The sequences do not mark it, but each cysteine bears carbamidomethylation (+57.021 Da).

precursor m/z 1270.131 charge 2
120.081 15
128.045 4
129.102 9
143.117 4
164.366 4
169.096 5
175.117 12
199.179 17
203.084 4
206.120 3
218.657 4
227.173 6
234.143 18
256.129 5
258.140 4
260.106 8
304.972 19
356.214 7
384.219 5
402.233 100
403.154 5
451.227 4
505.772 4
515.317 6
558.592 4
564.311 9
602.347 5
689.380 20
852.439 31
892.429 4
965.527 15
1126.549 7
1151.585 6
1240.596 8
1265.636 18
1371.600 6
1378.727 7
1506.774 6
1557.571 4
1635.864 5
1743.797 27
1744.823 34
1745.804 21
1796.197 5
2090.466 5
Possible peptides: {"LLEEGSFQEQINWIYSSLPASK": "very strong"}
Modified residues: none; Share of listed intensity explained: 58%; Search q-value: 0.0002; Residues the ladder does not order: E4-E9, P19-A20, S21-K22
Ion assignments: 402.233 -> y4 | 852.439 -> y8 | 689.380 -> y7 | 234.143 -> y2 | 1265.636 -> y11 | 199.179 -> a2 | 965.527 -> y9 | 120.081 -> imm F | 129.102 -> y1-H2O | 356.214 -> b3 | 1378.727 -> y12 | 1506.774 -> y13 | 515.317 -> y5 | 1151.585 -> y10 | 227.173 -> b2 | 602.347 -> y6 | 384.219 -> y4-H2O | 169.096 -> PA internal | 256.129 -> PAS internal

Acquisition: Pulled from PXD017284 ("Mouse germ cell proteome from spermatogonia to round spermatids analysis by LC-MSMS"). Species of origin: Mus musculus. Recorded for this sample: material: male germ cells; fraction: fraction 4. Enzyme used for proteolysis: trypsin. The peptide ions were fragmented by HCD; the mass spectrometer was Q Exactive HF.